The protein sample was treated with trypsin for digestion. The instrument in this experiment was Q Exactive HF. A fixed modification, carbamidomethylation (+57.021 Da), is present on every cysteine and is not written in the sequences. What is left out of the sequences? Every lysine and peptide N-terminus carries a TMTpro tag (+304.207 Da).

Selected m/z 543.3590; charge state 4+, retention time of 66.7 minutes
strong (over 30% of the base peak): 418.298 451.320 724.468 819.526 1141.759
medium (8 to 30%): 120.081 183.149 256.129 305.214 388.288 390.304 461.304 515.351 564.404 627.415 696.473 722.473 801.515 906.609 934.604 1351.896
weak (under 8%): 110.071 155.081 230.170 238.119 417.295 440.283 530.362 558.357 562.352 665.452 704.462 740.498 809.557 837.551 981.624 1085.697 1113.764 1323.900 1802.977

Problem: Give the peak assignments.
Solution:
  418.298 b(1)
  1141.759 b(5)
  819.526 y(5)
  724.468 internal-PPPK
  451.320 y(1)
  515.351 b(2)
  722.473 y(4)
  801.515 y(5)-H2O
  305.214 cleaved tag
  564.404 y(2)
  934.604 internal-PPPKPL
  390.304 a(1)
  627.415 internal-PPK
  1351.896 b(7)
  256.129 internal-PGT
  530.362 internal-PK
  155.081 internal-PG
  665.452 y(3)
  837.551 internal-PPKPL
  1113.764 a(5)
  704.462 y(4)-H2O
  1323.900 a(7)
  740.498 internal-PKPL
  238.119 internal-PGT-H2O

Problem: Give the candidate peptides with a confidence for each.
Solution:
1) LPPPKPLPGTLK (firm)

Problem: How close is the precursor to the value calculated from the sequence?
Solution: The error is -0.1 ppm relative to the theoretical m/z of 543.3590.

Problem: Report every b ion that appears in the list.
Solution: b1, b2, b5 and b7.

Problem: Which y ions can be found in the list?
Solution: y1, y2, y3, y4 and y5.